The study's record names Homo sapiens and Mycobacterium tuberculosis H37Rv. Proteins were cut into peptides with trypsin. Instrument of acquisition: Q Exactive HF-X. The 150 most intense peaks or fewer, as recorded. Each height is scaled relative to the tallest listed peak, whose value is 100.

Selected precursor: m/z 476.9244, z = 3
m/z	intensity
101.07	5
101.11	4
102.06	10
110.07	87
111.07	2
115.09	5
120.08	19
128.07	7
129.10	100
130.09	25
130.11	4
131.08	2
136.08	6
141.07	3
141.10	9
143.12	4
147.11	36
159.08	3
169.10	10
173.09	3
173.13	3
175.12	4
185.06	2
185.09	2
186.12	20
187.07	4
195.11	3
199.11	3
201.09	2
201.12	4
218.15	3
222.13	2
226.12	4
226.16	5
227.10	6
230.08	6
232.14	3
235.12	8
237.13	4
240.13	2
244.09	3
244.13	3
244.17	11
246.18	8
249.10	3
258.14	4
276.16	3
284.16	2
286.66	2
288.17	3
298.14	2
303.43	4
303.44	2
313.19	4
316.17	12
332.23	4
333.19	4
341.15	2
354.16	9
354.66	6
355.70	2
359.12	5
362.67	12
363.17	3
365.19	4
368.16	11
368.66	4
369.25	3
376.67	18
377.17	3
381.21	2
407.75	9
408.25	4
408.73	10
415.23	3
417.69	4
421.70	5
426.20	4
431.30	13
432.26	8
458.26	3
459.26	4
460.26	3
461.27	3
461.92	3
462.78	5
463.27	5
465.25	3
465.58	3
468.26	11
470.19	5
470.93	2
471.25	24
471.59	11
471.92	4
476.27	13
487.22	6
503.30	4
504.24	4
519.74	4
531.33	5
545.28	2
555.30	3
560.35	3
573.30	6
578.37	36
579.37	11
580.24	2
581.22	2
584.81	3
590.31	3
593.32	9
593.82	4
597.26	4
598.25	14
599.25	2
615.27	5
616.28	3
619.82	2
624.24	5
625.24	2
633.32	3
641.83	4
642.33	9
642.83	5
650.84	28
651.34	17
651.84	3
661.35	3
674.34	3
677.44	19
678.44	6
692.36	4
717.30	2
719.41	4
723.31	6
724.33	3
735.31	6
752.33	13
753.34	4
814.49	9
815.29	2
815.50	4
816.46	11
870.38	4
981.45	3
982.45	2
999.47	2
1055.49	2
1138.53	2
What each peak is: 101.07 = immonium Q; 101.11 = a1; 102.06 = immonium E; 110.07 = immonium H; 111.07 = immonium H M+1; 120.08 = immonium F; 129.10 = y1-H2O; 130.09 = y1-NH3; 130.11 = y1-H2O M+1; 147.11 = y1; 226.12 = b2-H2O; 227.10 = b2-NH3; 230.08 = int. DN; 237.13 = int. HV; 244.09 = int. NE; 244.13 = b2; 246.18 = y2; 333.19 = int. FK[Carbamidomethyl]; 341.15 = b3-NH3; 359.12 = int. DNE; 368.16 = b6-NH3++; 368.66 = b6-NH3++ M+1; 376.67 = b6++; 377.17 = b6++ M+1; 407.75 = y6++; 408.25 = y6++ M+1; 417.69 = b7-NH3++; 426.20 = b7++; 431.30 = y3; 432.26 = int. VFK[Carbamidomethyl]; 463.27 = y7-NH3++; 470.19 = b4-NH3; 471.25 = prec-NH3+++; 471.59 = prec-NH3+++ M+1; 471.92 = prec-NH3+++ M+2; 487.22 = b4; 531.33 = int. VFK[Carbamidomethyl]V; 560.35 = y4-H2O; 578.37 = y4; 579.37 = y4 M+1; 584.81 = y9-NH3++; 593.32 = y9++; 593.82 = y9++ M+1; 597.26 = b5-H2O; 598.25 = b5-NH3; 599.25 = b5-NH3 M+1; 615.27 = b5; 616.28 = b5 M+1; 633.32 = b10-NH3++; 641.83 = b10++; 642.33 = y10-NH3++; 642.83 = y10-NH3++ M+1; 650.84 = y10++; 651.34 = y10++ M+1; 651.84 = y10++ M+2; 677.44 = y5; 678.44 = y5 M+1; 735.31 = b6-NH3; 752.33 = b6; 753.34 = b6 M+1; 814.49 = y6; 815.50 = y6 M+1; 981.45 = b8-NH3; 982.45 = b8-NH3 M+1
Candidate: KDNEQHVFK[Carbamidomethyl]VK
Confidence: 0.90
Molecular formula: C63H101N19O19
Precursor mass error: -0.5 ppm
Explained intensity: 65%
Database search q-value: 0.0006
Protein: Complement factor B (CFB, P00751)
Organism: Homo sapiens
Order taken from the database: N3-E4